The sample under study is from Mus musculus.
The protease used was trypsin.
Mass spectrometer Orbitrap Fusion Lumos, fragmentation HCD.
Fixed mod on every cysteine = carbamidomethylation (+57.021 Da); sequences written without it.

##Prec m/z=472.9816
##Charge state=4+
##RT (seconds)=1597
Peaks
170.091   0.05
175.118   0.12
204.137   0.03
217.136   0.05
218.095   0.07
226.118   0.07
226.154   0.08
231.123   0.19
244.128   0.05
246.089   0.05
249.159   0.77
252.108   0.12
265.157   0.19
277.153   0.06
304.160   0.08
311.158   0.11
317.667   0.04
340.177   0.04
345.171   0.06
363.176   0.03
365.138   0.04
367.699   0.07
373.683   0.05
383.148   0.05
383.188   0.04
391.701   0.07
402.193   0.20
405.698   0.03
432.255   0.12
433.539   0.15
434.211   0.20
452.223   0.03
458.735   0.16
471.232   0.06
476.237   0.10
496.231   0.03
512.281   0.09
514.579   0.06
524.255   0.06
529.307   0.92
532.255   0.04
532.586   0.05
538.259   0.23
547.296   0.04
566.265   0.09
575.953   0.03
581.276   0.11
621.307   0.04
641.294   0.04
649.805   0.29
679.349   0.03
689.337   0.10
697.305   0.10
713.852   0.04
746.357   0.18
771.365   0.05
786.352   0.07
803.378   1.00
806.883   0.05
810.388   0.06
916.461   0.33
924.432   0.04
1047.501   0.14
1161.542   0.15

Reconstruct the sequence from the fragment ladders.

The precursor appears at m/z 472.9816 with charge 4+; its neutral mass is 1887.897 Da.

We read the y series from the C-terminus, starting from water plus a proton (19.018):
y1 175.118: +156.100 = R
y2 304.160: +129.042 = E
y3 432.255: +128.095 = K
y4 529.307: +97.052 = P
y5 689.337: +160.030 = C(+57.02)
y6 746.357: +57.020 = G
y7 803.378: +57.021 = G
y8 916.461: +113.083 = L/I
y9 1047.501: +131.040 = M
y10 1161.542: +114.041 = N
Step from the final y ion to the whole peptide (MH+): 727.36 = a gap (residues unknown)

That gives [gap 727.36]NMLGGCPKER; these steps do not settle the rest. L is written for L/I.

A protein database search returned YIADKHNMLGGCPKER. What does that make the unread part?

The gap of 727.36 is YIADKH, calculated 727.365.
Calculated mass 1887.908 Da; observed 1887.897 Da.

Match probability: 0.99
Peak assignments: {"175.118": "y1", "304.160": "y2", "432.255": "y3", "529.307": "y4", "265.157": "y4^2", "689.337": "y5", "345.171": "y5^2", "746.357": "y6", "373.683": "y6^2", "803.378": "y7", "402.193": "y7^2", "916.461": "y8", "458.735": "y8^2", "1047.501": "y9", "524.255": "y9^2", "1161.542": "y10", "581.276": "y10^2", "649.805": "y11^2", "433.539": "y11^3", "713.852": "y12^2", "476.237": "y12^3", "771.365": "y13^2", "514.579": "y13^3", "806.883": "y14^2", "538.259": "y14^3", "575.953": "y15^3", "277.153": "b2", "512.281": "y4-17", "786.352": "y7-17", "641.294": "y11-17^2", "249.159": "a2", "218.095": "int NM-28", "226.154": "int PK", "244.128": "int DK", "246.089": "int NM", "252.108": "int HN", "383.148": "int HNM", "452.223": "int ADKH", "496.231": "int HNML"}